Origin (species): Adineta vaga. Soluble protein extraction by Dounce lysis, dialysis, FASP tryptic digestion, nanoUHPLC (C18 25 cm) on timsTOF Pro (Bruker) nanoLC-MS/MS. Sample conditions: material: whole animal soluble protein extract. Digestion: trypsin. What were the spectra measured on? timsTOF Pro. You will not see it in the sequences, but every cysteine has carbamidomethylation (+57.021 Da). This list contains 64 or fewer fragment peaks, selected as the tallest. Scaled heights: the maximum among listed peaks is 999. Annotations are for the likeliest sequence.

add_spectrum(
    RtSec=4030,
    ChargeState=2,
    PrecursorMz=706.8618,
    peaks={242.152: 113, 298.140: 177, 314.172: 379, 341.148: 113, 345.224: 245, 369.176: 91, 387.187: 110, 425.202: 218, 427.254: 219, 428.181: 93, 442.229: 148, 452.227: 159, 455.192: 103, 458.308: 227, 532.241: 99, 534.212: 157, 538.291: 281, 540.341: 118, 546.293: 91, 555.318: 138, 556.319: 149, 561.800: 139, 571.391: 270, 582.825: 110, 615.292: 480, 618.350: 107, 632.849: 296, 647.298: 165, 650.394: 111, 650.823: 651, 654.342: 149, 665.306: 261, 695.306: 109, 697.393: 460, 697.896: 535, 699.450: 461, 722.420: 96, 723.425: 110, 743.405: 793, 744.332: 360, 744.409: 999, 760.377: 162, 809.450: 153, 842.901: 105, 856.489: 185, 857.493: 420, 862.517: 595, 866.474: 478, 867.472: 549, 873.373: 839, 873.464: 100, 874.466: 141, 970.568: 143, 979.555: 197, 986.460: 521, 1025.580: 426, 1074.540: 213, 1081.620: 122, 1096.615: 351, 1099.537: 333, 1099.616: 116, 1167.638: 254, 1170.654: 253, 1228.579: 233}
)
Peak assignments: 452.227 [y3], 615.292 [y4], 744.332 [y5], 873.373 [y6], 986.460 [y7], 1099.537 [y8], 1228.579 [y9], 314.172 [b3], 427.254 [b4], 540.341 [b5], 428.181 [y6-18^2]
Best candidate: ALELLEEYYNR 99%
Modifications: none | Formula: C64H97N15O21 | Intensity explained: 22% | Residues the ladder does not order: A1-L2, Y9-R11
Probably mixed in: QLAELIPTLEQR [z=2] - 242.152 [b2], 442.229 [b4], 555.318 [b5], 743.405 [y6], 856.489 [y7]